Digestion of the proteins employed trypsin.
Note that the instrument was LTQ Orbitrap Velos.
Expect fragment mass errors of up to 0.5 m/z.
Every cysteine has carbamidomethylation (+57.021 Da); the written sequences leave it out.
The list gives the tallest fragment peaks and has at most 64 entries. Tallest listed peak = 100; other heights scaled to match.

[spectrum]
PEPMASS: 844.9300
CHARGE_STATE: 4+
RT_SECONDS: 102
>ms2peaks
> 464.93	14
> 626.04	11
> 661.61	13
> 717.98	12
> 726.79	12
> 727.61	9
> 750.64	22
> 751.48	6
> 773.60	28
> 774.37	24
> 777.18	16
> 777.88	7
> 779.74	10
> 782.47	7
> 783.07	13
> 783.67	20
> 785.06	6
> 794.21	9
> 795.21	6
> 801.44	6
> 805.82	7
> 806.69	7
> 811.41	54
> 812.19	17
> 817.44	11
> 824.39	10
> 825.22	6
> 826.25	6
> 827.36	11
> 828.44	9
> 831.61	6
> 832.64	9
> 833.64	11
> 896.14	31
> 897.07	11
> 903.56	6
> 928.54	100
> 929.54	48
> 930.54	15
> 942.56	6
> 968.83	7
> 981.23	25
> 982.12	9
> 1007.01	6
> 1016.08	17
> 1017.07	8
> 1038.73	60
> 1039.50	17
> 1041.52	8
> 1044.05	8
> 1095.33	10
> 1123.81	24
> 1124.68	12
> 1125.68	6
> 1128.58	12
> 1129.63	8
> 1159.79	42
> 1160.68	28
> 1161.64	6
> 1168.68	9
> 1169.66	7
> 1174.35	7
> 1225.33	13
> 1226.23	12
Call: HHQTYVNNANAALENLPE(me)FASLPVEELITK (long shot, 35%)
Observed mass: 3375.691 Da
Labelled peaks:
464.93,y8²⁺
626.04,b11²⁺
661.61,b12²⁺
717.98,b13²⁺
750.64,b20³⁺
782.47,b14²⁺
794.21,y14²⁺
831.61,y7
896.14,b16²⁺
928.54,y8
929.54,y8 13C
1007.01,b18-H2O²⁺
1016.08,b18²⁺
1041.52,y9
1044.05,b28³⁺
1128.58,y10
1129.63,y10 13C
1159.79,b21-H2O²⁺
1168.68,b21²⁺
1225.33,b22²⁺